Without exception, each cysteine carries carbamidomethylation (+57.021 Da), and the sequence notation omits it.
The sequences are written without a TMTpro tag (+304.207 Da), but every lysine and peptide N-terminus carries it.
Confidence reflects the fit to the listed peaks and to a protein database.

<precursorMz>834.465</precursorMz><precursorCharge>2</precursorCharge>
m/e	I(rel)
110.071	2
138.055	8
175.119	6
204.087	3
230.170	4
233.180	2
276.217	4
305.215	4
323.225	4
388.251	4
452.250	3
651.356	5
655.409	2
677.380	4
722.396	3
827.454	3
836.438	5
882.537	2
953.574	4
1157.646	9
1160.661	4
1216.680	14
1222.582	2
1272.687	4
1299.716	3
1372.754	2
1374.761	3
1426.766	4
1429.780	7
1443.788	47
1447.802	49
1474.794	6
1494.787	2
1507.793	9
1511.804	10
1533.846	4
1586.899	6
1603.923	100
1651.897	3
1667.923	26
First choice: M(ox)GPLINAPHLER (prob. 0.90)
Chemical formula: C67[13C]7H123N19[15N]2O20S
Calculated mass: 1666.9150 Da
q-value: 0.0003
Source protein: 4-trimethylaminobutyraldehyde dehydrogenase (Aldh9a1, Q9JLJ3)
Protein positions: 327-338
Residues whose order the peaks leave open: G2-I5, P8-E11
Ions assigned:
175.119	y1
651.356	y5
722.396	y6
836.438	y7
1216.680	y11
452.250	b1
655.409	b4-CH4SO
882.537	b6-CH4SO
953.574	b7-CH4SO
1667.923	prec
110.071	imm(H)
305.215	cleaved tag

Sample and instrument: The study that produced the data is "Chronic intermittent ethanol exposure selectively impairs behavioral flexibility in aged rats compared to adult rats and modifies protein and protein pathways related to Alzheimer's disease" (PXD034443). The sample was sourced from Rattus norvegicus. The sample: material: hippocampus; time: aged (70 weeks old at start); tmt mix: ethanol gavage and water gavage rats; fraction: 2. Protein digestion was performed with trypsin. Data were collected on Q Exactive HF.